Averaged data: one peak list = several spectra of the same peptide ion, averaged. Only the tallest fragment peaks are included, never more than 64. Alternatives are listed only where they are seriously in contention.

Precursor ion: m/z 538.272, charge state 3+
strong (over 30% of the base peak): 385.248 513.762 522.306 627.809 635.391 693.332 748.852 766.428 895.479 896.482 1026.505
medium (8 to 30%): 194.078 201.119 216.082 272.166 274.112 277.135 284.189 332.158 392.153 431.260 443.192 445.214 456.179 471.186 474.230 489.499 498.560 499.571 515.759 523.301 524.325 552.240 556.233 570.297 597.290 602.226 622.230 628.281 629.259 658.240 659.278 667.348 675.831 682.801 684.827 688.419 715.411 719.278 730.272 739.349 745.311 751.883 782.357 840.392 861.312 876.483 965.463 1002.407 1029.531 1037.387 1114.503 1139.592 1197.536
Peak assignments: 272.17: y(2) +PR; 385.25: y(3) +I; 522.31: y(4) +H; 635.39: y(5) +L; 766.43: y(6) +M; 895.48: y(7) +E; 1026.51: y(8) +M; 513.76: y(8)^2+; 1139.59: y(9) +L; 570.30: y(9)^2+; 627.81: y(10)^2+ +D; 693.33: y(11)^2+ +M; 684.83: y(11)-NH3^2+; 748.85: y(12)-NH3^2+; 456.18: b(4)-H2O; 523.30: y(4) M+1; 896.48: y(7) M+1
Likeliest peptide: VQMDLMEMLHIPR
P(correct): 0.99
PTMs: none
Elemental formula: C69H117N19O19S3
Calculated mass: 1611.7935 Da
Matched intensity: 51%
Bond coverage: 10 of 12

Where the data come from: Source organism: Zea mays. The fragments were produced by CID.